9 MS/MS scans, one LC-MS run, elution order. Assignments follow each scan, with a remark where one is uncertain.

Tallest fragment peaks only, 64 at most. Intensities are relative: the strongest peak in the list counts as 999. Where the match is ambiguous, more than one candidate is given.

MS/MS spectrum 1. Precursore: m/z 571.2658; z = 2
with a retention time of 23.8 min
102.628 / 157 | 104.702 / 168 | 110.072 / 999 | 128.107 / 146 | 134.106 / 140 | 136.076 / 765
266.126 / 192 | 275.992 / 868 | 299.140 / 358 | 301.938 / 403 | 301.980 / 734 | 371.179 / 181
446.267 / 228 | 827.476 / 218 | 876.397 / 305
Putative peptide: HQEADDALSR (confidence 0.60)
Assignments: 110.072 imm. H, 266.126 b2, 446.267 y4, 876.397 y8

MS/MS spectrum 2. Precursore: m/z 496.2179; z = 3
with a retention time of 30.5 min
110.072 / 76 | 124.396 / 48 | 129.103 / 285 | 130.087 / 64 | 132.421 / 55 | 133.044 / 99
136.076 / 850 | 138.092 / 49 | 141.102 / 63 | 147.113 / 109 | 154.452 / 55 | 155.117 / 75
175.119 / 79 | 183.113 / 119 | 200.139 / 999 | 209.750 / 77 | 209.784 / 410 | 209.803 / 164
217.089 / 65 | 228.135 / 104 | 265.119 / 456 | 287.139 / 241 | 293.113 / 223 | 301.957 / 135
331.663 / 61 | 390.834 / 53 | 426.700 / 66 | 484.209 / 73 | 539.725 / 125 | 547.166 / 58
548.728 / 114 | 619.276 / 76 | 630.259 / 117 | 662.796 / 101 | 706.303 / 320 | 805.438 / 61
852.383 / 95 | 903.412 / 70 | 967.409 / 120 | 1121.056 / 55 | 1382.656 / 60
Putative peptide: NLYEDGDEEM[Oxidation]KK (confidence 0.90)
PTMs: oxidation on M10
Stretches of unproven order: N1-L2, G6-K11
Assignments: 129.103 y1-H2O, 130.087 y1-NH3, 136.076 imm. Y, 147.113 y1, 200.139 a2, 228.135 b2, 265.119 int YE-CO, 293.113 int YE, 331.663 y5-H2O++, 484.209 y8++, 539.725 y9-H2O++, 548.728 y9++, 630.259 y10++, 852.383 y7, 903.412 y8-CH4SO, 967.409 y8

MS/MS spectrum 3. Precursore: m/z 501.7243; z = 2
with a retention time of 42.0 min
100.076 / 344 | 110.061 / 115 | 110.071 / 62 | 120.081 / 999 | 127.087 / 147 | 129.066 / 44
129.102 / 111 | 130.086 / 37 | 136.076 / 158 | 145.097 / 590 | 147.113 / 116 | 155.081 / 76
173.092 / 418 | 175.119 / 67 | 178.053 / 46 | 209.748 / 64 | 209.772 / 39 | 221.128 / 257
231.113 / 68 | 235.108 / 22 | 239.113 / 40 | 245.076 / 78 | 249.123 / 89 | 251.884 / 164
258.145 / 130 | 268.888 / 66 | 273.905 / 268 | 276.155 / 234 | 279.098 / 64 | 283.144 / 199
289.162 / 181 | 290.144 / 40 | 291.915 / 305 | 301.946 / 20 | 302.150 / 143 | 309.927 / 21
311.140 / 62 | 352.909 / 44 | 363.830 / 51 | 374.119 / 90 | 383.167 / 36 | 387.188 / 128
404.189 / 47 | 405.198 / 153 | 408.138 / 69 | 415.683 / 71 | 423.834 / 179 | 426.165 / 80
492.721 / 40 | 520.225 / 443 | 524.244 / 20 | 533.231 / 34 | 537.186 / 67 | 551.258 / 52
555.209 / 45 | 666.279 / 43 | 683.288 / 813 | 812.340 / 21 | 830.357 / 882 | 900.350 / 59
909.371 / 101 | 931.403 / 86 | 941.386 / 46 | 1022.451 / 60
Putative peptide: ATFYDEEK (confidence 0.99)
PTMs: none
Stretches of unproven order: none
Assignments: 120.081 imm. F, 129.102 y1-H2O, 130.086 y1-NH3, 136.076 imm. Y, 145.097 a2, 147.113 y1, 155.081 b2-H2O, 173.092 b2, 221.128 int TF-CO, 231.113 int TF-H2O, 245.076 int DE, 249.123 int TF, 258.145 y2-H2O, 276.155 y2, 279.098 int YD, 283.144 int FY-CO, 302.150 b3-H2O, 311.140 int FY, 374.119 int DEE, 387.188 y3-H2O, 405.198 y3, 408.138 int YDE, 415.683 y6++, 426.165 int FYD, 492.721 p-H2O++, 520.225 y4, 537.186 int YDEE, 555.209 int FYDE, 683.288 y5, 812.340 y6-H2O, 830.357 y6, 931.403 y7

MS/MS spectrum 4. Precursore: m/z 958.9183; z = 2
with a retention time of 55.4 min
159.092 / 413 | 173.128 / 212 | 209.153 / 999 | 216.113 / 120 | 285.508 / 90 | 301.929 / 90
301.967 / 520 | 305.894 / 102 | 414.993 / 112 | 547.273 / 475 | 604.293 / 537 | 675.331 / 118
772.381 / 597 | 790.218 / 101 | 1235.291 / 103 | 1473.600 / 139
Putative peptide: SLGWNDEDNNPAGPSSEK (confidence 0.90)
PTMs: none
Stretches of unproven order: S1-W4, N5-N10, P14-K18
Assignments: 159.092 imm. W, 173.128 a2, 547.273 y5, 604.293 y6, 675.331 y7, 772.381 y8, 1473.600 y14

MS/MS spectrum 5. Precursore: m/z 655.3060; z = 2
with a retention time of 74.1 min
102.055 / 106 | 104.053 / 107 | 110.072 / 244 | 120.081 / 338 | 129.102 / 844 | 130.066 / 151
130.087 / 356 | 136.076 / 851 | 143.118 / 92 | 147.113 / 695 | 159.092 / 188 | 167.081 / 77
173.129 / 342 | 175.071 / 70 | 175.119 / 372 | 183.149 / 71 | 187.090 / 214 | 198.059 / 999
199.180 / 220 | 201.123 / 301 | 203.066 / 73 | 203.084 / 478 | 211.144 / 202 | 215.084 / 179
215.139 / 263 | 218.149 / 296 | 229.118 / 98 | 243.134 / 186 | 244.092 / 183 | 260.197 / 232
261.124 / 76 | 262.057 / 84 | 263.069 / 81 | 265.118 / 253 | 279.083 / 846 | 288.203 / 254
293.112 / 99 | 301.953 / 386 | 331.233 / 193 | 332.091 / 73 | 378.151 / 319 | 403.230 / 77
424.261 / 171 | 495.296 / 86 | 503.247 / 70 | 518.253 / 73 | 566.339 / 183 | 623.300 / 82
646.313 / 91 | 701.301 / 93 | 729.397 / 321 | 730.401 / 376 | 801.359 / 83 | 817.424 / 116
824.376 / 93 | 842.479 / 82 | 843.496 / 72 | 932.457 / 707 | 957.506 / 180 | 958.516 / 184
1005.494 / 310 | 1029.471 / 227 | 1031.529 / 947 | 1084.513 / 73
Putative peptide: MM[Oxidation]VDEDLELAK (confidence 0.70); alternatively M[Oxidation]MVDEDLELAK (confidence 0.25)
Too few site-determining ions to place the modification firmly.
Assignments (first sequence): 102.055 imm. E, 104.053 imm. M, 129.102 y1-H2O, 130.087 y1-NH3, 147.113 y1, 201.123 y2-NH3, 215.084 b2-CH4SO, 218.149 y2, 279.083 b2, 331.233 y3, 378.151 b3, 623.300 p-CH4SO++, 817.424 y7, 932.457 y8, 1031.529 y9

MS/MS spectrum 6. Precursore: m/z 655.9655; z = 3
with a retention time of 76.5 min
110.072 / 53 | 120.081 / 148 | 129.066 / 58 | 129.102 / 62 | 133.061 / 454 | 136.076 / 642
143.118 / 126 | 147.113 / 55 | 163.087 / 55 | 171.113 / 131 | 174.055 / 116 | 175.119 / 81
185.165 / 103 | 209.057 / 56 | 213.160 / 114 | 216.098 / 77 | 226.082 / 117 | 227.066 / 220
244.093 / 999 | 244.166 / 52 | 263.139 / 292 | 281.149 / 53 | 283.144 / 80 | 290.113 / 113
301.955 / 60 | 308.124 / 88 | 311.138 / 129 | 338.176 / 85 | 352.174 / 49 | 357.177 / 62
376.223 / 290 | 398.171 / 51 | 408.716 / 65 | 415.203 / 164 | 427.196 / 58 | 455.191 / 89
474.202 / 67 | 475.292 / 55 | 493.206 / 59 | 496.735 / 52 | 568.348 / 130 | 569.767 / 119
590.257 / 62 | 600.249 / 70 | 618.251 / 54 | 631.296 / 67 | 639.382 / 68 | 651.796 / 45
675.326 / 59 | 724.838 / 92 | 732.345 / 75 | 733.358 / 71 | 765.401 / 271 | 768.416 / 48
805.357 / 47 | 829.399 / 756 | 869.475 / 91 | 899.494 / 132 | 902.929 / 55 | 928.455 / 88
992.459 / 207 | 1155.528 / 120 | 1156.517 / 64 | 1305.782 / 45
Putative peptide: DQIGSYFYYPTTAM[Oxidation]HR (confidence 0.99)
PTMs: oxidation on M14
Stretches of unproven order: D1-Q2, G4-Y6, T12-H15
Assignments: 110.072 imm. H, 120.081 imm. F, 136.076 imm. Y, 143.118 int IG-CO, 171.113 int IG, 175.119 y1, 216.098 a2, 226.082 b2-H2O, 227.066 b2-NH3, 244.093 b2, 283.144 int YF-CO, 290.113 int GSY-H2O, 308.124 int GSY, 311.138 int YF, 357.177 b3, 398.171 int SYF, 415.203 y7++, 455.191 int GSYF, 474.202 int YFY, 496.735 y8++, 631.296 y5, 651.796 y10++, 732.345 y6, 765.401 y7-CH4SO, 805.357 y13++, 829.399 y7, 992.459 y8, 1155.528 y9

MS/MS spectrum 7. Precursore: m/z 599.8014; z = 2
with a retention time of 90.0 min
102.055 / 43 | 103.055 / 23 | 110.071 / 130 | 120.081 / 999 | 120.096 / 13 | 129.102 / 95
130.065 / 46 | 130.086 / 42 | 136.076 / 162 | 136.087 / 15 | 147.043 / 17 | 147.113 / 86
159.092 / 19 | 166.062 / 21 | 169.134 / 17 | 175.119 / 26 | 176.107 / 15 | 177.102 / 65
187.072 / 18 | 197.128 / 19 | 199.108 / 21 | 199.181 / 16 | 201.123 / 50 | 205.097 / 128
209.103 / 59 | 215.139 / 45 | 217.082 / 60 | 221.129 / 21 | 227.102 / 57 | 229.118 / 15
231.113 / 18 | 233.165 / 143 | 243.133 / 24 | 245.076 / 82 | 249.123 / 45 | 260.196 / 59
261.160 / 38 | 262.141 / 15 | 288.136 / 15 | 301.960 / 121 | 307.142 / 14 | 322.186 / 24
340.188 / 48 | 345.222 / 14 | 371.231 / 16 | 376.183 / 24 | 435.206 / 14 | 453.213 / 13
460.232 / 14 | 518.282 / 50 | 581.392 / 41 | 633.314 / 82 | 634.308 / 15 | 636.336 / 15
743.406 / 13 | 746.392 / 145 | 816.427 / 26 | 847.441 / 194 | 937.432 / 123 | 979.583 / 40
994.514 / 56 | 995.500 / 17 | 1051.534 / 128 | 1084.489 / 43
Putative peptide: FGFTLDEELK (confidence 0.99)
PTMs: none
Stretches of unproven order: none
Assignments: 102.055 imm. E, 120.081 imm. F, 129.102 y1-H2O, 130.086 y1-NH3, 147.113 y1, 177.102 a2, 197.128 int TL-H2O, 201.123 int LD-CO, 205.097 b2, 215.139 int TL, 217.082 int DE-CO, 221.129 int FT-CO, 229.118 int LD, 231.113 int FT-H2O, 243.133 int EL, 245.076 int DE, 249.123 int FT, 260.196 y2, 371.231 y3-H2O, 435.206 b4-H2O, 453.213 b4, 518.282 y4, 633.314 y5, 746.392 y6, 847.441 y7, 994.514 y8, 1051.534 y9

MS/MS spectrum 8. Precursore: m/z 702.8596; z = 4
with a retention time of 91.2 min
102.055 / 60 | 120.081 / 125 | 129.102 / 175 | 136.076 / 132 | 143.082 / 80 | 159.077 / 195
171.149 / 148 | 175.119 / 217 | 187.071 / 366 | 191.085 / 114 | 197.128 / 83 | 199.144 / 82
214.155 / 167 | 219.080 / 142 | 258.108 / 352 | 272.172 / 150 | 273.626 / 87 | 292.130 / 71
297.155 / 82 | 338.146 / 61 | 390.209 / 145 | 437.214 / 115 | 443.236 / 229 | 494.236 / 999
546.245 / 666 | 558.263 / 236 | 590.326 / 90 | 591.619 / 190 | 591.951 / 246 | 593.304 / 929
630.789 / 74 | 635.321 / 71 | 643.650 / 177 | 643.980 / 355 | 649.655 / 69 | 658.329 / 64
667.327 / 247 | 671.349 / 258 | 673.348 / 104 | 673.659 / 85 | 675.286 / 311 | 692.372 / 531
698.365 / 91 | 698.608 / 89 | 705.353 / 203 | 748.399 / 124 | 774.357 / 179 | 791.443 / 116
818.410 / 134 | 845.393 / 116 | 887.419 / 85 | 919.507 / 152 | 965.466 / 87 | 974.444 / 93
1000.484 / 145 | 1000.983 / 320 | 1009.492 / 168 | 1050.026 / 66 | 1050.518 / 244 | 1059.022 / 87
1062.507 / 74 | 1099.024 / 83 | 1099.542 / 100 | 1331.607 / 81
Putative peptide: QIELKPGFLMEHDHDVGAVVVGFDR (confidence 0.90)
PTMs: none
Stretches of unproven order: Q1-K5, G7-V16, F23-D24
Assignments: 102.055 imm. E, 120.081 imm. F, 171.149 int VV-CO, 175.119 y1, 199.144 int VV, 214.155 a2, 297.155 y5++, 437.214 y3, 494.236 y4, 593.304 y5, 635.321 b11-NH3++, 649.655 b17+++, 692.372 y6, 698.365 p-H2O++++, 698.608 p-NH3++++, 791.443 y7, 887.419 b15-NH3++, 919.507 y9, 965.466 b17-NH3++, 1000.484 b18-H2O++, 1000.983 b18-NH3++, 1009.492 b18++, 1050.026 b19-H2O++, 1050.518 y19++, 1059.022 b19++, 1099.024 y20++, 1099.542 b20-H2O++
Probably co-isolated: EHAPSIIFM[Oxidation]DEIDSIGSAR/3 at m/z 702.01, with 338.146 b3, 390.209 y4, 590.326 y6, 705.353 y7, 748.399 b7, 1062.507 y10

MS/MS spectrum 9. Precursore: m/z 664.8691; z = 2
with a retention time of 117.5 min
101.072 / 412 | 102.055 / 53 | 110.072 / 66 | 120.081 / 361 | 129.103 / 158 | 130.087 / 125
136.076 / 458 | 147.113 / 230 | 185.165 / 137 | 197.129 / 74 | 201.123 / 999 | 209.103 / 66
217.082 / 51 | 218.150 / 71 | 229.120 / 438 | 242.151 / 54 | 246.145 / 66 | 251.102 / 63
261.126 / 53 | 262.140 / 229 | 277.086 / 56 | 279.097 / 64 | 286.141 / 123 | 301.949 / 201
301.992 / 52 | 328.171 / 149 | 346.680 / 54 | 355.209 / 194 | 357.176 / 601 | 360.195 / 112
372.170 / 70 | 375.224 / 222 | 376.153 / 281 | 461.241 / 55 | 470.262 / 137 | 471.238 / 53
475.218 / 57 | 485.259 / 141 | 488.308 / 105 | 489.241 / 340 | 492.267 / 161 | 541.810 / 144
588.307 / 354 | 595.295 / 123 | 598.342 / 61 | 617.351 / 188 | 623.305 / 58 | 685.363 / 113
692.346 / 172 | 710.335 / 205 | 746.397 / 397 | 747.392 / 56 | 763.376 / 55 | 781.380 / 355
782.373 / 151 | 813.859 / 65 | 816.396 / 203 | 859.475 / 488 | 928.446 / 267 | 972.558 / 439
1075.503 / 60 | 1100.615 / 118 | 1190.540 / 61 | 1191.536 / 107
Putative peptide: DLQLLEEIIDK (confidence 0.99)
PTMs: none
Stretches of unproven order: D1-L2
Assignments: 101.072 imm. Q, 102.055 imm. E, 129.103 y1-H2O, 130.087 y1-NH3, 147.113 y1, 201.123 a2, 229.120 b2, 242.151 int LQ, 262.140 y2, 357.176 b3, 375.224 y3, 470.262 b4, 485.259 int LLEE, 488.308 y4, 541.810 y9-H2O++, 598.342 y10-H2O++, 617.351 y5, 746.397 y6, 859.475 y7, 972.558 y8, 1100.615 y9
Probably co-isolated: VEM[Oxidation]IVPMVIGDYTDFFASMHHAK/4 at m/z 664.32, with 218.150 y2, 355.209 y3, 376.153 b3, 489.241 b4, 492.267 y4, 588.307 b5, 623.305 y5, 685.363 b6, 710.335 y6, 781.380 y7, 816.396 b7, 928.446 y8, 1190.540 y10

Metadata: Sample origin: Arabidopsis thaliana. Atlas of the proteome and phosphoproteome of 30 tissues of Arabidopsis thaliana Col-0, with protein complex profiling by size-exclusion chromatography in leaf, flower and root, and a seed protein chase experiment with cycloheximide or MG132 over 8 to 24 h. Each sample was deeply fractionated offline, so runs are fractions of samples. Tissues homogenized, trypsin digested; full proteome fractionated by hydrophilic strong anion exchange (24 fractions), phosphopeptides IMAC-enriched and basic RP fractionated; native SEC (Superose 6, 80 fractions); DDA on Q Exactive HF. Sample details: strain: Columbia-0; genotype: wild type. Peptides were generated by digestion with trypsin. Recorded with HCD fragmentation (instrument: Q Exactive HF).